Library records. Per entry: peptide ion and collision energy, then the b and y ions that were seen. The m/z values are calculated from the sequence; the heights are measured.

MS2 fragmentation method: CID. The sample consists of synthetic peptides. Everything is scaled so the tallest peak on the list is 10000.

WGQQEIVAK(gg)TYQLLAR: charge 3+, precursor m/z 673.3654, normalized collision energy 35
1276.737,200 y10
1255.643,100 b10
1177.669,800 y9
1154.595,400 b9
1106.632,700 y8
922.489,1000 b15^2+
916.505,6602 y15^2+
912.457,3000 b8
887.994,2000 y14^2+
886.970,700 b14^2+
864.494,7700 y7
841.420,5200 b7
830.428,1000 b13^2+
823.965,5298 y13^2+
773.886,600 b12^2+
763.446,7900 y6
759.936,1400 y12^2+
742.352,3401 b6
709.857,500 b11^2+
695.414,2100 y11^2+
638.872,6001 y10^2+
629.268,3201 b5
628.325,1500 b10^2+
600.383,10000 y5
589.338,6401 y9^2+
577.801,1899 b9^2+
553.819,5298 y8^2+
500.225,900 b4
472.324,5601 y4
432.751,300 y7^2+
382.227,400 y6^2+
372.167,1500 b3
359.240,2800 y3
300.695,700 y5^2+
246.156,2400 y2
244.108,600 b2

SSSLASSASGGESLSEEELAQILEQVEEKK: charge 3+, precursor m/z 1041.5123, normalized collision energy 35
1431.217,300 y27^2+
1374.675,5801 y26^2+
1339.156,8701 y25^2+
1314.726,200 y11
1295.640,6499 y24^2+
1252.124,5801 y23^2+
1243.689,500 y10
1221.559,100 b14
1216.606,10000 y22^2+
1173.090,6099 y21^2+
1144.579,1801 y20^2+
1115.631,500 y9
1108.475,100 b13
1051.547,400 y18^2+
1021.443,300 b12
1008.031,400 y17^2+
1002.547,400 y8
951.489,1200 y16^2+
889.463,300 y7
843.451,200 y14^2+
835.379,100 b10
778.358,300 b9
760.420,500 y6
691.326,300 b8
620.289,200 b7
533.257,200 b6
446.225,400 b5

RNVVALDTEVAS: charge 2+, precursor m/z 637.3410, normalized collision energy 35
1097.595,1400 b10
998.527,2200 b9
904.462,600 y9
869.484,300 b8
805.394,400 y8
768.436,600 b7
734.357,300 y7
653.409,1700 b6
621.273,800 y6
584.820,10000 b11^2+
549.301,8501 b10^2+
540.325,1000 b5
506.246,500 y5
499.767,1801 b9^2+
469.288,600 b4
435.246,200 b8^2+
370.220,200 b3
276.155,200 y3

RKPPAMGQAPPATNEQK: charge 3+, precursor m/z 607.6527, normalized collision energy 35
1140.564,200 y11
955.484,1200 y9
937.504,4399 b9
884.447,10000 y8
866.466,900 b8
837.923,600 b16^2+
787.394,2700 y7
773.893,1300 b15^2+
768.877,500 y15^2+
738.408,500 b7
709.372,300 b14^2+
690.342,300 y6
681.386,400 b6
652.351,200 b13^2+
619.305,300 y5
601.827,300 b12^2+
566.308,200 b11^2+
550.346,400 b5
542.275,100 y10^2+
518.257,1700 y4
479.309,200 b4
478.246,600 y9^2+
469.255,5400 b9^2+
442.727,8398 y8^2+
433.737,1300 b8^2+
404.214,400 y3
394.201,600 y7^2+
369.708,100 b7^2+
341.197,300 b6^2+
275.171,400 y2

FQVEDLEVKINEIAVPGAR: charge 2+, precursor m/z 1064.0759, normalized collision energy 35
1953.033,400 b18
1881.996,100 b17
1852.017,700 y17
1824.974,200 b16
1752.949,800 y16
1727.921,7998 b15
1628.853,1500 b14
1623.906,1300 y15
1557.816,1100 b13
1508.880,2800 y14
1444.732,1600 b12
1395.795,4399 y13
1315.689,900 b11
1266.753,7402 y12
1201.646,3799 b10
1167.684,10000 y11
1088.562,500 b9
1039.589,8301 y10
990.542,700 y18^2+
977.020,300 b18^2+
960.467,2700 b8
941.501,200 b17^2+
926.505,10000 y9
876.978,900 y16^2+
864.464,200 b15^2+
861.399,1700 b7
814.930,100 b14^2+
812.462,2400 y8
754.943,1000 y14^2+
732.356,600 b6
698.401,200 y13^2+
683.420,2700 y7
633.880,500 y12^2+
619.272,700 b5
601.327,500 b10^2+
584.346,400 y11^2+
570.336,2500 y6
504.245,400 b4
499.299,1400 y5
400.230,7002 y4
375.203,300 b3

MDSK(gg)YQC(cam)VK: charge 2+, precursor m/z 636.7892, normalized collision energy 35
1141.531,400 y8
1126.466,2200 b8
1027.397,1200 b7
1026.504,1300 y7
939.472,1000 y6
867.367,1400 b6
739.308,1700 b5
697.334,7700 y5
576.245,1500 b4
571.269,2800 y8^2+
563.736,200 b8^2+
534.270,3000 y4
514.202,2000 b7^2+
513.755,10000 y7^2+
470.239,900 y6^2+
406.212,2700 y3
334.107,500 b3
247.075,500 b2
246.181,400 y2

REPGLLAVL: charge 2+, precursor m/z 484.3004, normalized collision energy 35
836.499,400 b8
737.430,1000 b7
682.450,100 y7
666.393,200 b6
553.309,100 b5
440.225,200 b4
418.753,10000 b8^2+
383.204,100 b3
369.219,1100 b7^2+
231.170,300 y2

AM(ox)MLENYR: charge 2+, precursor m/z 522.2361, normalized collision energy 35
869.353,300 b7
825.392,10000 y6
706.290,400 b6
694.352,3799 y5
592.247,900 b5
581.268,4199 y4
486.717,1100 y7^2+
463.204,1899 b4
452.225,1600 y3
413.200,200 y6^2+
350.120,1801 b3
338.182,800 y2
219.080,2100 b2
175.119,300 y1

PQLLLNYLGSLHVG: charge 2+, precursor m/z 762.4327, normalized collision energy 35
1298.747,1494 y12
1212.699,345 b11
1185.663,1379 y11
1099.615,230 b10
1072.579,2759 y10
1012.583,920 b9
959.495,2184 y9
955.561,920 b8
845.452,575 y8
842.477,575 b7
724.917,10000 b13^2+
713.906,1379 y13^2+
682.388,1609 y7
679.414,1149 b6
675.382,6553 b12^2+
593.335,460 y11^2+
569.304,1840 y6
565.371,920 b5
512.283,575 y5
452.287,1035 b4
425.251,460 y4
339.203,1149 b3
312.167,460 y3
226.119,460 b2